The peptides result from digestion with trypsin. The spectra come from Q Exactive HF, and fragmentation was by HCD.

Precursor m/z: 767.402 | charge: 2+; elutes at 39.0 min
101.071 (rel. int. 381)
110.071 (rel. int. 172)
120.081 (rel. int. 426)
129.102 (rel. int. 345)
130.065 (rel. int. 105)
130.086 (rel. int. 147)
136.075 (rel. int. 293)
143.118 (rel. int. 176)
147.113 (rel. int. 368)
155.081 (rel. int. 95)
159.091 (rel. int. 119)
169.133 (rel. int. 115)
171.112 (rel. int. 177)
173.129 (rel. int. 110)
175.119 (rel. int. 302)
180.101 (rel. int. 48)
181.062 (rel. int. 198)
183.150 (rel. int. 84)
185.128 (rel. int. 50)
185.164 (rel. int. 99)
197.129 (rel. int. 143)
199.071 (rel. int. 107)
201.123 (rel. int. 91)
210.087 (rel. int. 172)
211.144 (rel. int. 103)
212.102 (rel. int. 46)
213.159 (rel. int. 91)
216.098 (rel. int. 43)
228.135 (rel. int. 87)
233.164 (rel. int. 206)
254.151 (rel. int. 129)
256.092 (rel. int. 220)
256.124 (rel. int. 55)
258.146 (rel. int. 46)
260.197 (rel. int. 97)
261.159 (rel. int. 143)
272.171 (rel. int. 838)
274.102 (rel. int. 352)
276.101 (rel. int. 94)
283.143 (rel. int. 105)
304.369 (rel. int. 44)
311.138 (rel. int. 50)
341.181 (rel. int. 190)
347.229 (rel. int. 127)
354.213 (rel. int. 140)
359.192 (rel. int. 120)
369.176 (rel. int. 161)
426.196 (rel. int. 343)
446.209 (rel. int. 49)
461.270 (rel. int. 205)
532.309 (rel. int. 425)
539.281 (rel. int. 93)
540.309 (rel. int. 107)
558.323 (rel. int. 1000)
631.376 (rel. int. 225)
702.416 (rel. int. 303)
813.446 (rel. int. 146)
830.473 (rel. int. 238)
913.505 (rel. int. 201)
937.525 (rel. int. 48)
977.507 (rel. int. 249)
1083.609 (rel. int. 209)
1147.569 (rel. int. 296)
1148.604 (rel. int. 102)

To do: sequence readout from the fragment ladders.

Charge 2+ and m/z 767.402 put the neutral mass of the precursor at 1532.789 Da.

The y series is read from the C-terminus and starts from water plus a proton (19.018):
y1 147.113: +128.095 = K
y2 260.197: +113.084 = L/I
y3 347.229: +87.032 = S
y4 461.270: +114.041 = N
y5 532.309: +71.039 = A
y6 631.376: +99.067 = V
y7 702.416: +71.040 = A
y8 830.473: +128.057 = Q
y9 977.507: +147.034 = M(+15.99)
MH+ minus the last y ion: 556.29 = unidentified residues

Together the steps give [gap 556.29]M[Oxidation]QAVANSLK, with each open stretch written as its mass. Each L may be isoleucine.

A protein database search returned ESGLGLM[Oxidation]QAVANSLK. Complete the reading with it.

556.29 = ESGLGL (calculated 556.286)
The peptide's calculated mass is 1532.787 Da.

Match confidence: 0.99
What each peak is:
y1 +K 147.113
y2 +L 260.197
y3 +S 347.229
y4 +N 461.270
y5 +A 532.309
y6 +V 631.376
y7 +A 702.416
y8 +Q 830.473
y9 +M[Oxidation] 977.507
b3 +ESG 274.102
y1-18 129.102
y1-17 130.086
y8-17 813.446
y9-64 913.505
y11-64 1083.609
b2-18 199.071
b3-18 256.092
b4-18 369.176
b5-18 426.196
b6-18 539.281
internal GLG 228.135
internal SGL 258.146
internal GLM[Oxidation]Q 446.209
immonium Q 101.071